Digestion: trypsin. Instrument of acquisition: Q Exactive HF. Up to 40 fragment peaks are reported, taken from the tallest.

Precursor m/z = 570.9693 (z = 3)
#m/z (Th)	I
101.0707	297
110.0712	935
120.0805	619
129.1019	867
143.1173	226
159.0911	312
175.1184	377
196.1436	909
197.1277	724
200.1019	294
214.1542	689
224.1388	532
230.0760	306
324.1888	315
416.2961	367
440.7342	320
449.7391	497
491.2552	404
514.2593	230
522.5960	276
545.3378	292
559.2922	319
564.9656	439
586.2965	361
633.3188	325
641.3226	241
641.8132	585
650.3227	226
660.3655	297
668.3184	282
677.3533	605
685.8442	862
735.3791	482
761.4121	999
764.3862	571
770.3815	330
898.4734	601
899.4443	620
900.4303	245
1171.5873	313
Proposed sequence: QLVAQSWHTDEIRK
Confidence: almost certain, 99%
Other possibilities: -
Elemental formula: C75H119N23O23
Precursor mass error: +0.7 ppm
Explained intensity: 61%
Bond coverage: 9 of 13
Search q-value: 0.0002
Fragment ions:
  761.4121 y6
  110.0712 imm H
  129.1019 y1-H2O
  685.8442 y11²⁺
  214.1542 a2
  898.4734 y7
  641.8132 y10-NH3²⁺
  224.1388 b2-H2O
  449.7391 y7²⁺
  735.3791 y12²⁺
  564.9656 prec-H2O³⁺
  416.2961 y3
  586.2965 y9²⁺
  440.7342 y7-H2O²⁺
  324.1888 b3-NH3
  1171.5873 y9
  159.0911 imm W
  660.3655 y5
  101.0707 a1
  200.1019 AQ internal
  545.3378 y4
  641.3226 y10-H2O²⁺
  514.2593 DEIR internal
  650.3227 y10²⁺